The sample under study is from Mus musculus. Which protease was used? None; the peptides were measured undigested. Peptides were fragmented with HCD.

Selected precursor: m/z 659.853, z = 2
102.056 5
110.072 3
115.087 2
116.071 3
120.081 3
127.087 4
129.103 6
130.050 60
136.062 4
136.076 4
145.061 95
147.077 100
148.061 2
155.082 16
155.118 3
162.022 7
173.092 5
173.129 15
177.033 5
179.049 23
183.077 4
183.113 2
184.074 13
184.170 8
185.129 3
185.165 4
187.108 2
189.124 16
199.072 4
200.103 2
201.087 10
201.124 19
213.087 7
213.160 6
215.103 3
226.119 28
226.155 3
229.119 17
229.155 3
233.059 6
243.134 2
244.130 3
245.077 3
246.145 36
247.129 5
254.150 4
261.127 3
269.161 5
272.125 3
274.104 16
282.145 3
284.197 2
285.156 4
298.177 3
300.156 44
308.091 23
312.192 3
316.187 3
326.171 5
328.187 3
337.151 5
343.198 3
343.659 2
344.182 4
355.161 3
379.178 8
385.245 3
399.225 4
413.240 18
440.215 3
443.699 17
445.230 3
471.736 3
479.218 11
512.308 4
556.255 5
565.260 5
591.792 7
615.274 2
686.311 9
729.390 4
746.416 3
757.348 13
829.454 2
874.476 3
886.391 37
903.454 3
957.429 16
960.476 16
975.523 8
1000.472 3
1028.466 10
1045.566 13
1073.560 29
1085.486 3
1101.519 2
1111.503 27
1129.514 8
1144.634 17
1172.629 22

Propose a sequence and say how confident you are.
(+42.01)-TSLTQRSSGLVQ - 99%

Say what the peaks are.
a1 116.07 | y1-NH3 130.05 | y1 147.08 | b2-H2O 213.09 | y2-NH3 229.12 | y2 246.15 | a3 316.19 | b3-H2O 326.17 | int LTQ 343.20 | b3 344.18 | y4-NH3 399.23 | b4 445.23 | b9-H2O^2 471.74 | b6 729.39 | y7 746.42 | y8 874.48 | b8 903.45 | b9 960.48 | y9 975.52 | a10 1045.57 | b10 1073.56 | a11 1144.63 | b11 1172.63

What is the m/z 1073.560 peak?
m/z 1073.560, ion b10, the first 10 residues (TSLTQRSSGL), charge 1+.

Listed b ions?
b3, b4, b6, b8, b9, b10 and b11.

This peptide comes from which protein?
Golgi phosphoprotein 3 (Golph3, Q9CRA5), residues 2 to 13.